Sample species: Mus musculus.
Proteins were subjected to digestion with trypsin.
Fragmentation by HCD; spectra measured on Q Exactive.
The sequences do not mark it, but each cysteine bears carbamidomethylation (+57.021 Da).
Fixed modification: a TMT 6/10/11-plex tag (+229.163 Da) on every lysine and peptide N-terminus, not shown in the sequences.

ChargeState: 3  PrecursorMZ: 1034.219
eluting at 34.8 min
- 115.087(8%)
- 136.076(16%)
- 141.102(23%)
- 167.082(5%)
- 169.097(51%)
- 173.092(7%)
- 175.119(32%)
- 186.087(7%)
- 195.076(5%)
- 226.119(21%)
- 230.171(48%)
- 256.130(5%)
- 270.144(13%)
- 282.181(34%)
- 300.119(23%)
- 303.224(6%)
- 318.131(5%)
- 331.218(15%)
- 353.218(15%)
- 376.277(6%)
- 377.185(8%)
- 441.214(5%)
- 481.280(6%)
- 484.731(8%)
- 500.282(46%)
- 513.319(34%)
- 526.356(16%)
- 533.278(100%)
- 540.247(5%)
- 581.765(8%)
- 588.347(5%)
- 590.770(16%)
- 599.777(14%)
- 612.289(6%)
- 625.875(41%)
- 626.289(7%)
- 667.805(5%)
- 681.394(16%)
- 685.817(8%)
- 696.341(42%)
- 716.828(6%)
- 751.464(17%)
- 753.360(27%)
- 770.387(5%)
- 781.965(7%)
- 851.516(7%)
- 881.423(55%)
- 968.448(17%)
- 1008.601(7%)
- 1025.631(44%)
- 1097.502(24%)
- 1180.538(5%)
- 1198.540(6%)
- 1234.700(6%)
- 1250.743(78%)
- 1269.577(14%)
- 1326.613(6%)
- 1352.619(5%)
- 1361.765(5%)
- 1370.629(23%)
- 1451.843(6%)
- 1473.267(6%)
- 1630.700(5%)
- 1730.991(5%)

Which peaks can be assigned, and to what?
y1 +R 175.119
y4 +PVE 500.282
y7 +PAK 1025.631
y7++ 513.319
y9 +PQ 1250.743
y9++ 625.875
y12++ +LAQ 781.965
b1 +T 331.218
b3 +SD 533.278
b4 +Y 696.341
b5 +G 753.360
b6 +Q 881.423
b7 +S 968.448
b8 +E 1097.502
b9 +T 1198.540
b10 +A 1269.577
b11 +T 1370.629
y7-NH3 1008.601
y10-NH3 1361.765
y10-NH3++ 681.394
b9-H2O 1180.538
b11-H2O 1352.619
a1 303.224
int(PA-CO) 141.102
int(PA) 169.097
int(TA) 173.092
int(GQ) 186.087
int(QP) 226.119
int(ATP) 270.144
int(PAL) 282.181
int(SET-H2O) 300.119
int(SET) 318.131
int(PALA) 353.218
int(PALAQ) 481.280
int(PAK) 526.356
int(PQPAK) 751.464
int(PAKPVE) 851.516
Y immonium 136.076
cleaved tag 230.171

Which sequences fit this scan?
1. TSDYGQSETATPALAQPQPAKPVER (confidence 99%)

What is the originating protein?
Nebulin (Neb, A0A571BF58), residues 39 to 63 (not unique: other genes encoding it, 1).